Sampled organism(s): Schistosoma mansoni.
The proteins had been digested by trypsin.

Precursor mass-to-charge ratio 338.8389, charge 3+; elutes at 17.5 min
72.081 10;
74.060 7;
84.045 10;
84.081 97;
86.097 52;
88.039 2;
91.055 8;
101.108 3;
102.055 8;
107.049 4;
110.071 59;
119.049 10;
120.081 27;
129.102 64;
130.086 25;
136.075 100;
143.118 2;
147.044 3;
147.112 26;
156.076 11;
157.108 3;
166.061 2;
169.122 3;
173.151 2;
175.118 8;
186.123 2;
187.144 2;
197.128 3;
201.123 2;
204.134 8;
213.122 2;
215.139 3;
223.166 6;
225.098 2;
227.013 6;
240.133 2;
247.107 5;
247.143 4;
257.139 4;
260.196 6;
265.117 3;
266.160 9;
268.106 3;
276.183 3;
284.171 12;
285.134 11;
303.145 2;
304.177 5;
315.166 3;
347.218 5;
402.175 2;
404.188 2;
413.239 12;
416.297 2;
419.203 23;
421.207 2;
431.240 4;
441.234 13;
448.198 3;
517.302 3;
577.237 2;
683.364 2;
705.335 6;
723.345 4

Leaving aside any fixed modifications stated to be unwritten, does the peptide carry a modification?
Modifications to report: none.

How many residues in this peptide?
7 residues long.

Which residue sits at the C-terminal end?
K = lysine.

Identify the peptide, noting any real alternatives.
YKEYFHK, probability 95%

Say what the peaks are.
y1(2+) = 74.060; imm E-H2O = 84.045; imm K-NH3 = 84.081; imm K = 101.108; imm E = 102.055; imm H = 110.071; imm F = 120.081; y1-H2O = 129.102; y1-NH3 = 130.086; imm Y = 136.075; y1 = 147.112; y2-H2O = 266.160; y2 = 284.171; b3 = 421.207; y3 = 431.240; YFH internal = 448.198; EYFH internal = 577.237; y5-H2O = 705.335; y5 = 723.345

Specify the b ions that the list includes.
b3.